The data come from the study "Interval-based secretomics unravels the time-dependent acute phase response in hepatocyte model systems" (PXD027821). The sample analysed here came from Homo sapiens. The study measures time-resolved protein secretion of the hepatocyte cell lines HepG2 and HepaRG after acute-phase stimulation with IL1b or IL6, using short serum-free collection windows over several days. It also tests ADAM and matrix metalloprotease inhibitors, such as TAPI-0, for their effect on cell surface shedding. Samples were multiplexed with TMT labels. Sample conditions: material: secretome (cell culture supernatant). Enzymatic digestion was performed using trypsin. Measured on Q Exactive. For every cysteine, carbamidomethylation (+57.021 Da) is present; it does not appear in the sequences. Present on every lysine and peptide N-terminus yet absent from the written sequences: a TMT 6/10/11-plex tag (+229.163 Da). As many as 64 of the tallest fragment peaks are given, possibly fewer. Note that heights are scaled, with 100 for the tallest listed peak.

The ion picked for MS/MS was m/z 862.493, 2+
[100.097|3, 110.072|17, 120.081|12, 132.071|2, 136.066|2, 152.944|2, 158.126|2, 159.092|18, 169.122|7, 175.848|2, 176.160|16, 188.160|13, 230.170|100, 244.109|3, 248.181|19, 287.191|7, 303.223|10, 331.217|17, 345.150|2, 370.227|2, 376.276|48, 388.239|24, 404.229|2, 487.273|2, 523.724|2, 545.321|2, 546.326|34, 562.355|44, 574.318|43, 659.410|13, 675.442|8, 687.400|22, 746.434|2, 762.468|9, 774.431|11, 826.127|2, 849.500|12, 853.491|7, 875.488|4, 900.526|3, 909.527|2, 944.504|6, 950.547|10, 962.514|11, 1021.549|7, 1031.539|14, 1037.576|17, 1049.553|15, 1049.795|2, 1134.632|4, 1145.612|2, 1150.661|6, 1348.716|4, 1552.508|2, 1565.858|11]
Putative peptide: TGWISTSSIWK
Assignment confidence: 99%
Other contenders: nothing close
Calculated monoisotopic mass: 1722.9711 Da | Cleavages seen: 10 of 10 | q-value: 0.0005 | Protein: Isoleucine--tRNA ligase, mitochondrial (IARS2, Q9NSE4) | Stretches of unproven order: none
Fragment ions: 376.276 (y1); 562.355 (y2); 675.442 (y3); 762.468 (y4); 849.500 (y5); 950.547 (y6); 1037.576 (y7); 1150.661 (y8); 331.217 (b1); 388.239 (b2); 574.318 (b3); 687.400 (b4); 774.431 (b5); 875.488 (b6); 962.514 (b7); 1049.553 (b8); 1348.716 (b10); 545.321 (y2-17); 370.227 (b2-18); 944.504 (b7-18); 1031.539 (b8-18); 303.223 (a1); 546.326 (a3); 659.410 (a4); 746.434 (a5); 1021.549 (a8); 853.491 (prec-18^2); 244.109 (internal-GW); 159.092 (W immonium); 230.170 (whole tag)